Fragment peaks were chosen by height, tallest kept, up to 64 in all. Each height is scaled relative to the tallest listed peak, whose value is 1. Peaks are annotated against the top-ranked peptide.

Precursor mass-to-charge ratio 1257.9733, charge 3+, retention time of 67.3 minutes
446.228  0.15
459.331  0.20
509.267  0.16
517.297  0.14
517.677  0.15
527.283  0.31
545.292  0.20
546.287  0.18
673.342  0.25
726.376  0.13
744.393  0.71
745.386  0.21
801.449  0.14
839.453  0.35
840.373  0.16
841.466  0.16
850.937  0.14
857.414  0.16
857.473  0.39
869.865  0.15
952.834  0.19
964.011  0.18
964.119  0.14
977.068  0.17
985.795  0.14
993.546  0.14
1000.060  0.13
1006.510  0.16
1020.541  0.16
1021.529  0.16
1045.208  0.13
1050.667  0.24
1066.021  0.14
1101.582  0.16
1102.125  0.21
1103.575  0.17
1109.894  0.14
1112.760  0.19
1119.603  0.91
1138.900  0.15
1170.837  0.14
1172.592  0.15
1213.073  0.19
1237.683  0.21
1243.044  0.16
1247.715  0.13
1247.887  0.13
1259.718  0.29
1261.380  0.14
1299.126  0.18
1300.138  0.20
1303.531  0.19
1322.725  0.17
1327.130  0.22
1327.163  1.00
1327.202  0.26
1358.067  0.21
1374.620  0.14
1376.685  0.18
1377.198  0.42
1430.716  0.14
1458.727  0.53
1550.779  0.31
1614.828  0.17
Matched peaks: {"y25++": 1327.163, "y26++ +V": 1376.685, "b5": 446.228, "b6 +V": 545.292, "b7 +Q": 673.342, "b8 +A": 744.393, "b9 +I": 857.473, "b10 +Y": 1020.541, "b11 +V": 1119.603, "b6-H2O": 527.283, "b8-H2O": 726.376, "b9-H2O": 839.453, "b11-H2O": 1101.582, "a6": 517.297, "y26++ isotope": 1377.198}
Potential peptides: {"GSITSVQAIYVPADDLTDPAPATTFAH[+57.0215]LDATTVLSR": "10%", "GSITSVQAIYVPAD[+57.0215]DLTDPAPATTFAHLDATTVLSR": "10%", "GSITSVQAIYVPADD[+57.0215]LTDPAPATTFAHLDATTVLSR": "10%", "GSITSVQAIYVPADDLTD[+57.0215]PAPATTFAHLDATTVLSR": "10%"}
Positional isomers that this scan does not fully resolve.

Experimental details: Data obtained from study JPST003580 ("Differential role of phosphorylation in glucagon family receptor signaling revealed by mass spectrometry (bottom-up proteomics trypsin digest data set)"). The biological material was derived from Homo sapiens. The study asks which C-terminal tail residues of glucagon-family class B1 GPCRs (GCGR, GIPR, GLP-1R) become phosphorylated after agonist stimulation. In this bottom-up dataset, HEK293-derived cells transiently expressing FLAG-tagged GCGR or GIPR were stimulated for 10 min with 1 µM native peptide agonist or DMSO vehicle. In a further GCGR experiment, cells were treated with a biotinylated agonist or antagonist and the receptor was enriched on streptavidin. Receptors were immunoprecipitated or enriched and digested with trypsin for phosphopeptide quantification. Conditions of this sample: strain: FreeStyle 293-F; material: cells; treatment: glucagon (1-29); dose: 1 µM; time: 10 min. Digestion of the proteins employed trypsin.